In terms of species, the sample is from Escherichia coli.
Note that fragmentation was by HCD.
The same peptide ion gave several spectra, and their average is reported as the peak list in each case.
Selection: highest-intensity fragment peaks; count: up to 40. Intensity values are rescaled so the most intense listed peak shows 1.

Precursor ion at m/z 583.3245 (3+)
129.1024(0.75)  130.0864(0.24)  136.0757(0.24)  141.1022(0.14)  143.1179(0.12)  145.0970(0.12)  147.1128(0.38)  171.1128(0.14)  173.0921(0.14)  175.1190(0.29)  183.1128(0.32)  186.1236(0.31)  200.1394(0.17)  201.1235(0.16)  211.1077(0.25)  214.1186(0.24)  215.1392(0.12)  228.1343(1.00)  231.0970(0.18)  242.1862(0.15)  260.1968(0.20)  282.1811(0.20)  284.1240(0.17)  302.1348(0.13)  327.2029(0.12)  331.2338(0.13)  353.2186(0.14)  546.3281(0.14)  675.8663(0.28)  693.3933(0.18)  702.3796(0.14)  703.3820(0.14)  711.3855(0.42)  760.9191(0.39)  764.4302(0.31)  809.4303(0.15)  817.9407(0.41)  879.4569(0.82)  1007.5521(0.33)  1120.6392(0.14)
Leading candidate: INVATELKN(+0.98)AFSQALK - 99%
PTMs: deamidation on N9 | Chemical formula: C78H130N20O25 | Calculated mass: 1746.9516 Da | Bond coverage: 13 of 15 | Protein match: D-tagatose-1,6-bisphosphate aldolase subunit GatY (gatY, P0C8J6) | Location: 229-244 | Protein's organism: Escherichia coli
Fragment matches:
m/z 228.1343: b2+
m/z 879.4569: y8+
m/z 129.1024: y1-H2O+
m/z 711.3855: y13++
m/z 817.9407: y15++
m/z 760.9191: y14++
m/z 147.1128: y1+
m/z 1007.5521: y9+
m/z 186.1236: NV-CO internal
m/z 764.4302: y7+
m/z 675.8663: y12++
m/z 211.1077: b2-NH3+
m/z 214.1186: NV internal
m/z 130.0864: y1-NH3+
m/z 260.1968: y2+
m/z 231.0970: TE internal
m/z 693.3933: y6+
m/z 284.1240: ATE-H2O internal
m/z 200.1394: a2+
m/z 242.1862: y2-H2O+
m/z 809.4303: y15-NH3++
m/z 1120.6392: y10+
m/z 173.0921: AT internal
m/z 546.3281: y5+
m/z 702.3796: y13-H2O++
m/z 171.1128: VA internal
m/z 331.2338: y3+
m/z 302.1348: ATE internal
m/z 327.2029: b3+
m/z 143.1179: VA-CO internal
m/z 145.0970: AT-CO internal